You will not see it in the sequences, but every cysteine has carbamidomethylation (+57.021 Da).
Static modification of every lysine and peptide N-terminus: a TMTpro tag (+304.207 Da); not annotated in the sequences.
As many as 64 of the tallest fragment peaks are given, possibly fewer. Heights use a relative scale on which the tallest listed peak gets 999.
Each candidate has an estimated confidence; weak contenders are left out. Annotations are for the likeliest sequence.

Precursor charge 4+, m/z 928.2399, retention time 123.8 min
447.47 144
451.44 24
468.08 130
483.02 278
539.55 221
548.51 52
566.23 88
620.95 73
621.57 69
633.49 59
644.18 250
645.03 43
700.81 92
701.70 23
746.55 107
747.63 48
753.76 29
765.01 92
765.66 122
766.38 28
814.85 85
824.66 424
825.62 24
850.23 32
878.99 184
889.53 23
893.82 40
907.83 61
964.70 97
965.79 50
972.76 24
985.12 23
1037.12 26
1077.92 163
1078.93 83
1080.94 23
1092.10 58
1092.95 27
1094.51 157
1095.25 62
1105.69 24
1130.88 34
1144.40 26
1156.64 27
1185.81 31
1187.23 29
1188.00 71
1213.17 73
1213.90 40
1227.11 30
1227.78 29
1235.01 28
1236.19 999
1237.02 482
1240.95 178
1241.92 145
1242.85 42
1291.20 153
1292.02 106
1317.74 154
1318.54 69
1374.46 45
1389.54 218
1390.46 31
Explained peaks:
- 451.44: y1 +K
- 548.51: y2 +P
- 468.08: y5²⁺ +PEC
- 1130.88: y7 +PV
- 566.23: y7²⁺
- 644.18: y8²⁺ +R
- 700.81: y9²⁺ +I
- 765.01: y10²⁺ +E
- 814.85: y11²⁺ +V
- 850.23: y12²⁺ +A
- 907.83: y13²⁺ +D
- 1094.51: y16²⁺ +DEE
- 1187.23: y18²⁺ +SV
- 633.49: b3 +QAE
- 746.55: b4 +L
- 893.82: b5 +F
- 447.47: b5²⁺
- 964.70: b6 +A
- 483.02: b6²⁺
- 1077.92: b7 +L
- 539.55: b7²⁺
- 1240.95: b8 +Y
- 747.63: b4 isotope
- 965.79: b6 isotope
- 1078.93: b7 isotope
- 1241.92: b8 isotope
ID: QAELFALYPSVDEEDAVEIRPVPECPK
Match probability: 99%
Close rivals: none
PTMs: only the fixed ones
Formula: C154[13C]14H263N35[15N]4O52S
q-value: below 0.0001
Protein match: Dedicator of cytokinesis protein 8 (DOCK8, Q8NF50)
Protein positions: 235-261
Observed mass: 3708.930 Da
Order taken from the database: Q1-E3, S10-V11, D12-E14, P21-V22, P23-C25

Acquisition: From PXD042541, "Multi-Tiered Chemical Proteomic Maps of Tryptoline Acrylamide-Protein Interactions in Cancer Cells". Material from Homo sapiens was analysed. Sample conditions: strain: Ramos; material: cells. Cleavage enzyme: trypsin. Fragmentation method: CID. The fragment scans are low resolution (about ±0.5 m/z).